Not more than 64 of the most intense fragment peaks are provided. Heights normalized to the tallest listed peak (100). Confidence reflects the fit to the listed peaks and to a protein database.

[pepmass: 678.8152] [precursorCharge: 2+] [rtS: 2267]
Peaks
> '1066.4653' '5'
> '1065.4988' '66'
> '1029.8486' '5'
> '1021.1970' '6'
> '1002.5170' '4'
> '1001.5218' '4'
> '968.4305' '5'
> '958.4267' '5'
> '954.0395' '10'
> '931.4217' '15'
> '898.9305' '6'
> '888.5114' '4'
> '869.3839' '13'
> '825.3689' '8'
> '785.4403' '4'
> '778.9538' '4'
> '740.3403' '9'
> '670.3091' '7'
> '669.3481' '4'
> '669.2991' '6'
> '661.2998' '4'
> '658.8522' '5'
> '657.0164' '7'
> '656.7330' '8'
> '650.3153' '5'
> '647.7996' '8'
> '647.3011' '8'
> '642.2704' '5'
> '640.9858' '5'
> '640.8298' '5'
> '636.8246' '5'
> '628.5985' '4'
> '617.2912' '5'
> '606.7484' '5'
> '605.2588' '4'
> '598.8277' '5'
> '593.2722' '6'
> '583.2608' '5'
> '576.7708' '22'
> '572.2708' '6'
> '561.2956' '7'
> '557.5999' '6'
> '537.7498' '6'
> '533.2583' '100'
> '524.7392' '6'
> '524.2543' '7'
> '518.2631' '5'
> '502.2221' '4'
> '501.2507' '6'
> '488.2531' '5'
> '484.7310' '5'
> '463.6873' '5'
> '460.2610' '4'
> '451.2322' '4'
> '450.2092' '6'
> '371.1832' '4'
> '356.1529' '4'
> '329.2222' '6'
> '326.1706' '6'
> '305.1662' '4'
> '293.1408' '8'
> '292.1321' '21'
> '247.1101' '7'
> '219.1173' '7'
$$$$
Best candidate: [Carbamidomethyl]-FSPVEFGNM[Oxidation]QK (confidence 90%)
Modified residues: carbamidomethylation on the N-terminus and oxidation on M9; Molecular formula: C60H89N15O19S; Calculated monoisotopic mass: 1355.6180 Da; Intensity explained: 49%; Backbone bonds with an ion: 6 of 10; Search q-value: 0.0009; Observed mass: 1355.616 Da; Residues the ladder does not order: G7-K11
Annotation: 593.2722 [y5], 740.3403 [y6], 869.3839 [y7], 484.7310 [y8 2+], 1065.4988 [y9], 533.2583 [y9 2+], 576.7708 [y10 2+], 292.1321 [b2], 488.2531 [b4], 617.2912 [b5], 524.2543 [y9-H2O 2+], 524.7392 [y9-NH3 2+], 670.3091 [precursor-NH3 2+], 326.1706 [int PVE]

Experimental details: Sample species: Bos taurus. Sample conditions: material: feces; setting: rewilded free-ranging herd, forest and coastal foraging; extract: microbial cell protein, in-gel tryptic digest. The enzyme used for digestion was trypsin. Mass spectrometer used: timsTOF Pro.